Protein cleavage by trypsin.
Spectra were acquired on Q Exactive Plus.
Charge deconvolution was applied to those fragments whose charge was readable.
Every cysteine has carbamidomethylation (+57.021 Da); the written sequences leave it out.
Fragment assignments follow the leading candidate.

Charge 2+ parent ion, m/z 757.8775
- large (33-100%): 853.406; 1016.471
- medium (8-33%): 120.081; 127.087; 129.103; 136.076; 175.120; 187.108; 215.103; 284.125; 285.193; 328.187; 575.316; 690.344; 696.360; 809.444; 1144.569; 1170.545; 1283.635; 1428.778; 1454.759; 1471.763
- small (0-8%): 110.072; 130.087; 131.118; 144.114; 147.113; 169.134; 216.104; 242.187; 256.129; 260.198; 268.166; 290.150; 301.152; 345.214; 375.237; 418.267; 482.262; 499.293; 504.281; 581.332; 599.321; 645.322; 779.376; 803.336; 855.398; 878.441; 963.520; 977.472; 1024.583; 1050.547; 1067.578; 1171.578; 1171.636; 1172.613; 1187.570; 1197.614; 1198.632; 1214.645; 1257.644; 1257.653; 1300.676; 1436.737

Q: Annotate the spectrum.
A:
175.120 y1
375.237 y3
504.281 y4
575.316 y5
690.344 y6
853.406 y7
1016.471 y8
1187.570 y9
215.103 b2
328.187 b3
499.293 b4
1170.545 y9-NH3
1283.635 y10-NH3
482.262 b4-NH3
645.322 b5-NH3
187.108 a2
285.193 int. LK[Carbamyl]
136.076 imm. Y

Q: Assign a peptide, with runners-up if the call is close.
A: DVLK[Carbamyl]YYDAETVR - strong